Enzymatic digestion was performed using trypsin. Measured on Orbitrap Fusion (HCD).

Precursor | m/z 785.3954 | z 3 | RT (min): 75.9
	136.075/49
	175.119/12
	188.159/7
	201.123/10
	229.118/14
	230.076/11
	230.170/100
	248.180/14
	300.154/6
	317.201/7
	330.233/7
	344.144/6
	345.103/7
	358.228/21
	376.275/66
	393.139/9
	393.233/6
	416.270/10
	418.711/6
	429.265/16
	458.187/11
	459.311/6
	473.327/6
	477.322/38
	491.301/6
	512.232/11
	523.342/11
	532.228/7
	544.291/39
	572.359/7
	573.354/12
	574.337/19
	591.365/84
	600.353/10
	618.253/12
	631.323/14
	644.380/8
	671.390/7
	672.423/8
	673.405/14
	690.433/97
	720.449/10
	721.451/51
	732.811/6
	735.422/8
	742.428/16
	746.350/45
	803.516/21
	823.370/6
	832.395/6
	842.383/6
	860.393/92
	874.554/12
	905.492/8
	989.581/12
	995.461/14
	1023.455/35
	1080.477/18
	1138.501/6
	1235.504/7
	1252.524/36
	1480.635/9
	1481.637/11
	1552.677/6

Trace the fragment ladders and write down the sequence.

A precursor at m/z 785.3954 with charge 3+ means a neutral mass of 2353.164 Da.

y ions in order from the C-terminus, measured from water plus a proton (19.018):
y1 376.275: +357.257 = K(+229.16)
y2 477.322: +101.047 = T
y3 591.365: +114.043 = N
y4 690.433: +99.068 = V
y5 803.516: +113.083 = L/I
y6 874.554: +71.038 = A
y7 989.581: +115.027 = D
Gap between the last y ion and the whole peptide (MH+): 1364.59 = an unread stretch

With a proton (1.007) as the starting point, the b ladder from the N-terminus reads:
b1 358.228: +357.221 = Q with the terminal +229.16
b2 429.265: +71.037 = A
b3 544.291: +115.026 = D
b4 631.323: +87.032 = S
b5 746.350: +115.027 = D
b6 860.393: +114.043 = N
b7 1023.455: +163.062 = Y
b8 1080.477: +57.022 = G
b10 1252.524: +172.047 = maybe D + G; order not shown
b12 1480.635: +228.111 = maybe D + L/I, or E + V, or M + P; order not shown

Between the cleavages of b 1252.524 and y 989.581, by the precursor mass: 113.07 = L/I

The steps fix (tmt)-QADSDNYG(172.047 Da)LDALVNTK(tmt), where a mass stands for residues that they leave open. Any L could be I.

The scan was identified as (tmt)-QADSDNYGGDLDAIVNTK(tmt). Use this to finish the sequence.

Gap 172.047 -> GD (172.048)
Peptide mass: 2353.180 Da (calculated).

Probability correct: 0.99
Annotated peaks:
136.075,Imm-Y
201.123,internal DL-CO
229.118,internal DL
230.076,internal DN
230.170,whole tag
300.154,internal LDA
330.233,a1
344.144,internal DLD
358.228,b1
376.275,y1
393.139,internal DNY
429.265,b2
459.311,y2-H2O
477.322,y2
544.291,b3
573.354,y3-H2O
574.337,y3-NH3
591.365,y3
631.323,b4
672.423,y4-H2O
673.405,y4-NH3
690.433,y4
746.350,b5
803.516,y5
832.395,a6
842.383,b6-H2O
860.393,b6
874.554,y6
989.581,y7
995.461,a7
1023.455,b7
1080.477,b8
1235.504,b10-NH3
1252.524,b10
1480.635,b12
1481.637,b12 isotope